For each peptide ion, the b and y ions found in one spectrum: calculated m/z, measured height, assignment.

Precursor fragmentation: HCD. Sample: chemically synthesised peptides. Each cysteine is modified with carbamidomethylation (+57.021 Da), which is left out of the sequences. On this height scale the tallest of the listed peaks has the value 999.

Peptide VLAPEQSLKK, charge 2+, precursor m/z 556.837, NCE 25
147.113 40 y1+
213.160 759 b2+
275.208 20 y2+
284.197 350 b3+
415.243 480 y7++
450.761 999 y8++
475.324 10 y4+
507.303 200 y9++
603.382 20 y5+
732.425 20 y6+
829.478 769 y7+
838.467 10 b8+
900.515 509 y8+
1013.599 30 y9+

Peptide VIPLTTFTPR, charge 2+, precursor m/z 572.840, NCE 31
213.160 150 b2+
272.172 40 y2+
310.213 20 b3+
373.219 60 y3+
466.764 839 y8++
520.288 130 y4+
523.306 20 y9++
621.336 250 y5+
722.383 999 y6+
835.467 230 y7+
932.520 729 y8+

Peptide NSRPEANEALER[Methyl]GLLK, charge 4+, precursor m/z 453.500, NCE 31
147.113 509 y1+
260.197 380 y2+
300.713 50 y5++
365.235 380 y6++
421.777 999 y7++
452.921 100 y12+++
457.295 749 y8++
485.272 50 y13+++
521.816 629 y9++
566.316 639 y15+++
578.838 320 y10++
584.279 230 b5+
614.356 200 y11++
655.316 200 b6+
727.404 70 y13++
729.462 180 y6+
842.546 150 y7+
913.583 90 y8+

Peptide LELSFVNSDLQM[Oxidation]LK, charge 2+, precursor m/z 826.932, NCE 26
147.113 80 y1+
243.134 809 b2+
260.197 60 y2+
356.218 230 b3+
407.232 130 y3+
443.250 130 b4+
532.276 20 y9++
535.291 100 y4+
590.318 100 b5+
605.810 50 y10++
648.375 120 y5+
649.326 30 y11++
689.387 100 b6+
705.869 210 y12++
763.402 150 y6+
770.390 20 y13++
803.430 40 b7+
850.434 300 y7+
890.462 20 b8+
964.477 999 y8+
1005.489 30 b9+
1063.545 689 y9+
1210.614 360 y10+
1297.646 420 y11+
1393.667 20 b12+
1410.730 110 y12+

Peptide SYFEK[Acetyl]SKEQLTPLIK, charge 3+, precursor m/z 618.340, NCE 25
147.113 10 y1+
251.103 160 b2+
260.197 20 y2+
398.171 30 b3+
470.334 50 y4+
521.248 10 b8++
571.381 40 y5+
578.850 90 y10++
585.277 10 b9++
663.903 170 y11++
684.465 40 y6+
728.424 280 y12++
801.959 999 y13++
812.524 20 y7+
883.490 20 y14++
941.567 30 y8+
1156.694 10 y10+

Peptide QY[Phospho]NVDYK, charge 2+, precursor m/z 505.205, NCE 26
147.113 220 y1+
310.176 999 y2+
372.096 60 b2+
425.203 430 y3+
486.138 30 b3+
524.271 90 y4+
585.207 40 b4+
638.314 100 y5+
700.234 130 b5+
863.297 10 b6+
881.344 60 y6+

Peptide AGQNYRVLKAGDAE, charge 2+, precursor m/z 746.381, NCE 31
148.060 166 y1+
219.098 166 y2+
462.183 250 y5+
551.312 583 b10++
579.823 250 b11++
590.278 250 y6+
637.336 999 b12++
672.855 250 b13++
682.352 333 y12++
690.332 166 b6+
703.362 83 y7+
789.400 166 b7+
902.484 666 b8+
1030.579 583 b9+
1101.616 166 b10+

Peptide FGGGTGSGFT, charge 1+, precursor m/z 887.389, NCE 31
205.097 644 b2+
262.119 354 b3+
267.134 419 y2+
319.140 774 b4+
420.188 548 b5+
468.209 387 y5+
564.241 644 b7+
621.263 999 b8+
740.321 774 y9+
768.331 354 b9+

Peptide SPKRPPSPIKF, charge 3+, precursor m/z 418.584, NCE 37
157.097 300 b3++
166.086 999 y1+
185.092 130 b2+
235.148 30 b4++
283.674 40 b5++
294.181 240 y2+
332.200 170 b6++
375.716 180 b7++
393.231 30 y7++
424.243 220 b8++
469.288 90 b4+
480.785 70 b9++
504.318 50 y4+
535.329 70 y9++
566.341 90 b5+
663.394 180 b6+
750.426 100 b7+
785.456 30 y7+
960.562 50 b9+

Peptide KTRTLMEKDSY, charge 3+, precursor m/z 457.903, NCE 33
182.081 983 y1+
269.113 301 y2+
494.784 63 b8++
512.235 190 y4+
552.298 127 b9++
571.779 79 y9++
595.814 95 b10++
622.303 999 y10++
641.278 206 y5+
731.423 48 b6+
772.318 111 y6+
860.466 317 b7+

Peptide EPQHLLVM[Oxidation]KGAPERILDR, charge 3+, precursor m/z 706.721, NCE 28
175.119 681 y1+
336.711 136 y5++
355.161 45 b3+
449.759 91 y7++
485.277 45 y8++
492.220 91 b4+
513.788 136 y9++
577.836 136 y10++
605.304 136 b5+
651.353 227 y11++
757.430 999 y13++
813.972 818 y14++
882.501 590 y15++
946.530 182 y16++
972.522 136 b17++

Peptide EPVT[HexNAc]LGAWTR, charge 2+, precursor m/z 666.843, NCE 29
175.119 50 y1+
227.103 20 b2+
276.167 50 y2+
462.246 140 y3+
533.283 70 y4+
590.305 999 y5+
703.389 310 y6+
1007.516 60 y7+